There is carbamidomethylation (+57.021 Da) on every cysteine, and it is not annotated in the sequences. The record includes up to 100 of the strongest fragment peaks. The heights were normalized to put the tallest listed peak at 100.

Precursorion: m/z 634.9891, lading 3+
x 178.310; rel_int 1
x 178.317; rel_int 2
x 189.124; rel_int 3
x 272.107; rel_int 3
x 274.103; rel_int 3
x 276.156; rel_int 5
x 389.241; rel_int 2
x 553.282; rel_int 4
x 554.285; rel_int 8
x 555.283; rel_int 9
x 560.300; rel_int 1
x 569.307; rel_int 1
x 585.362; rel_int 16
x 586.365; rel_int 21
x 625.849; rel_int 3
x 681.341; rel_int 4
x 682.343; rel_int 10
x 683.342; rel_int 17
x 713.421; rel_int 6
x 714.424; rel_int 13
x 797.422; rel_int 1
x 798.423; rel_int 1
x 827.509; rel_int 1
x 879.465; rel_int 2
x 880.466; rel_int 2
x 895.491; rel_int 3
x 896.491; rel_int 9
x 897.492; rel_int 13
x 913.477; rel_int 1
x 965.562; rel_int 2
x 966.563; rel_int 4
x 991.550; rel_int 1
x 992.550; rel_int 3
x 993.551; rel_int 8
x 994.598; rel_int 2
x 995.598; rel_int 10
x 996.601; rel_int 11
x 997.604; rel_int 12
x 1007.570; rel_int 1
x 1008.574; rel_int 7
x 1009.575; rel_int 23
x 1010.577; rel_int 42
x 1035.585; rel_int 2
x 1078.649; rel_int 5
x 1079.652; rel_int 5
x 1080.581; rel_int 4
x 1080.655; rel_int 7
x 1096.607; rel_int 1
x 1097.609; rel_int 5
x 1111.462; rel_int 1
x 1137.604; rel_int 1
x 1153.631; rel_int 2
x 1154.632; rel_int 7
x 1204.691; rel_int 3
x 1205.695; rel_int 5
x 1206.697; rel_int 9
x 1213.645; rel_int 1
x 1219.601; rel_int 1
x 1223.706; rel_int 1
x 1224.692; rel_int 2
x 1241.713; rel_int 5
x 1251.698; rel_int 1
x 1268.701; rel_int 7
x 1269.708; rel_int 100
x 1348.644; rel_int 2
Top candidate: AQIQEM[+15.9949]IGSVEEQLAQL (toss-up, 45%)
Annotation:
| m/z | ion |
|---|---|
| 913.477 | z_8 |
| 1219.601 | c_11 |
| 1348.644 | c_12 |

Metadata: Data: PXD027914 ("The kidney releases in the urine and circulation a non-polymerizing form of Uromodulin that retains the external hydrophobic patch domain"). Sample from Homo sapiens. The digest was prepared with chymotrypsin. Precursor fragmentation: EThcD.